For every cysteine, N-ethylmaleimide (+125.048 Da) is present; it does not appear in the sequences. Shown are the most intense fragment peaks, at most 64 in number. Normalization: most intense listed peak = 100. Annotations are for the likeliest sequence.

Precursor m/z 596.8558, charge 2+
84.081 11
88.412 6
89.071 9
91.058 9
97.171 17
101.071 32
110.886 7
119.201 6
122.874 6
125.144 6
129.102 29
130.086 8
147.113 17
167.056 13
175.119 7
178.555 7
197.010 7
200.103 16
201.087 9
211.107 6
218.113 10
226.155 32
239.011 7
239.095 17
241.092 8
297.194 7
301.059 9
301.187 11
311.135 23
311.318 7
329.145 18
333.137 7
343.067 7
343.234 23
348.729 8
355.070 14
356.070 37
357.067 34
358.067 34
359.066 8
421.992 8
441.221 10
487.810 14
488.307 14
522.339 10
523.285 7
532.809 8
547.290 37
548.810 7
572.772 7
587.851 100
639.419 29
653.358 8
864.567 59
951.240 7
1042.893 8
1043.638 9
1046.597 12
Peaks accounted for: y1 (147.113); y3 (343.234); y6 (639.419); y8 (864.567); b2 (201.087); b3 (329.145); b10 (1046.597); y1-H2O (129.102); y1-NH3 (130.086); y9-NH3 2+ (488.307); b3-H2O (311.135); parent-H2O 2+ (587.851); KPA internal (297.194); PKPAK internal (522.339); imm K-NH3 (84.081); imm Q (101.071)
Suggested sequence: EAQPKPAKPVK, very strong
Error: -0.4 ppm
Bond coverage: 5 of 10
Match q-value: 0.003
Neutral mass: 1191.697 Da
Residues whose order the peaks leave open: E1-A2, P4-K5, P6-K8, P9-V10

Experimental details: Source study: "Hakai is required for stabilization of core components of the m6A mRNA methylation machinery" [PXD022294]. Origin (species): Drosophila melanogaster. Digested with trypsin. The spectra come from Q Exactive Plus, and fragmentation was by HCD.